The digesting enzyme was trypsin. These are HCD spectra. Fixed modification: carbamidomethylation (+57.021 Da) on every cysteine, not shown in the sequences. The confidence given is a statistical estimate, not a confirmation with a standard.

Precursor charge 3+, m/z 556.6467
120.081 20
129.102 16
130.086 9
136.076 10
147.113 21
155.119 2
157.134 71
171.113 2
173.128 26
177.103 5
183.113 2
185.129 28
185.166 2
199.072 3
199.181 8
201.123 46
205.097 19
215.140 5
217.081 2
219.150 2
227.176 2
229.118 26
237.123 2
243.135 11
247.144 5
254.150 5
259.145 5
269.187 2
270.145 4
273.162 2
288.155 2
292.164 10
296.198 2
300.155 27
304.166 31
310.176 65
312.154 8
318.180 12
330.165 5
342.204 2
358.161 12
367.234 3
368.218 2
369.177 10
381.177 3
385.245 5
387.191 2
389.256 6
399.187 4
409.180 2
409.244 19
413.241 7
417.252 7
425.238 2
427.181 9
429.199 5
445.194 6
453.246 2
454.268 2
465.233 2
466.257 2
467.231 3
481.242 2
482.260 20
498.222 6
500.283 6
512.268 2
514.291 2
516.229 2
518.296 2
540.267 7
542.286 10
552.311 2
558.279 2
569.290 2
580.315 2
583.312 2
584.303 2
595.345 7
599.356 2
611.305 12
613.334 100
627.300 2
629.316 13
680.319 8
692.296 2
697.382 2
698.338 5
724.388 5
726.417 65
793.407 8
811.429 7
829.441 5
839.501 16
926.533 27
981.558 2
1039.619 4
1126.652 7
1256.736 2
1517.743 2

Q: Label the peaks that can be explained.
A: 120.081: immonium F, 129.102: y1-18, 130.086: y1-17, 136.076: immonium Y, 147.113: y1, 157.134: a2, 171.113: internal LG, 173.128: internal SL-28, 177.103: internal GF-28, 183.113: internal SL-18, 185.129: b2, 199.072: internal ES-18, 199.181: internal LL-28, 201.123: internal SL, 205.097: internal GF, 215.140: internal LE-28, 217.081: internal ES, 219.150: internal FV-28, 227.176: internal LL, 229.118: internal LD, 243.135: internal LE, 247.144: internal FV, 270.145: y4-17^2+, 288.155: internal SLS, 292.164: y2-18, 300.155: b3, 304.166: internal GFV, 310.176: y2, 312.154: internal LES-18, 318.180: internal LGF, 330.165: internal LES, 342.204: internal LDL, 358.161: internal DLE, 385.245: a4, 409.244: y3, 413.241: b4, 417.252: internal LGFV, 445.194: internal DLES, 467.231: internal GFVY, 514.291: a5, 542.286: b5, 611.305: b6-18, 613.334: y5, 629.316: b6, 724.388: b7-18, 726.417: y6, 811.429: b8-18, 839.501: y7, 926.533: y8, 1039.619: y9, 1126.652: y10

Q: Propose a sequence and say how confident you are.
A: ALDLESLSLLGFVYK, very high, 99%

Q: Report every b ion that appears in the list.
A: b2, b3, b4, b5 and b6.

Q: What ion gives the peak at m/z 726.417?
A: The ion observed at m/z 726.417 is y6. It represents the last 6 residues (LGFVYK), charge 1+.

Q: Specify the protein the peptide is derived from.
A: Antiviral innate immune response effector IFIT1 (IFIT1, P09914), residues 434 to 448.

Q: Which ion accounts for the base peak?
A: The peak at m/z 613.334 belongs to y5, i.e. the last 5 residues (GFVYK), charge 1+.